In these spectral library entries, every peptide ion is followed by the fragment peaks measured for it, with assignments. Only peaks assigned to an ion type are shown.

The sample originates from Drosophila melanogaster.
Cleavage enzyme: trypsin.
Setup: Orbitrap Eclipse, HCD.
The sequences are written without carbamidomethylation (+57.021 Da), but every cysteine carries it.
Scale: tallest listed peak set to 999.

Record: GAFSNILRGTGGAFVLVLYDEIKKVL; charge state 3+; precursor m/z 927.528
1349.692|999 "b14"
1202.624|928 "b13"
989.563|816 "y8-H2O"
1448.761|795 "b15"
675.350|663 "b14++"
601.817|651 "b13++"
1120.657|640 "y9"
1007.573|619 "y8"
724.884|477 "b15++"
1219.725|456 "y10"
521.223|395 "internal LYDE"
859.475|389 "b8"
1561.843|376 "b16"
781.426|357 "b16++"
487.360|337 "y4"
1201.716|303 "y10-H2O"
408.139|284 "internal YDE"
1332.811|265 "y11"
257.197|249 "internal KK"
213.160|225 "y2-H2O"
1102.648|224 "y9-H2O"
359.266|217 "y3"
844.511|213 "y7"
1420.767|197 "a15"
1321.697|185 "a14"
1660.912|179 "b17"
715.880|178 "b15-H2O++"
1074.563|158 "b11"
1017.546|157 "b10"
1275.700|150 "b24++"
600.444|149 "y5"
729.485|135 "y6"
666.345|134 "b14-H2O++"
592.810|134 "b13-H2O++"
1131.587|120 "b12"
590.293|118 "b6"
772.917|113 "b16-NH3++"
247.144|107 "internal FV"
566.299|106 "b12++"
242.186|103 "internal IK"
231.170|102 "y2"
610.367|99 "y10++"
356.266|98 "internal KKV"
504.291|97 "y8++"
916.499|96 "b9"
703.377|88 "b7"
1431.882|85 "y12"
830.960|84 "b17++"
1174.635|80 "a13"
312.229|78 "internal VLV"
358.161|78 "internal DEI"
219.149|76 "internal FV-CO"
1534.856|70 "a16 iso1"
276.135|68 "b3"
1533.853|67 "a16"
1773.998|65 "b18"
528.784|65 "b11-H2O++"
392.181|63 "internal LYD"
666.905|63 "y11++"
469.348|63 "y4-H2O"
Assignment confidence: almost certain, 99%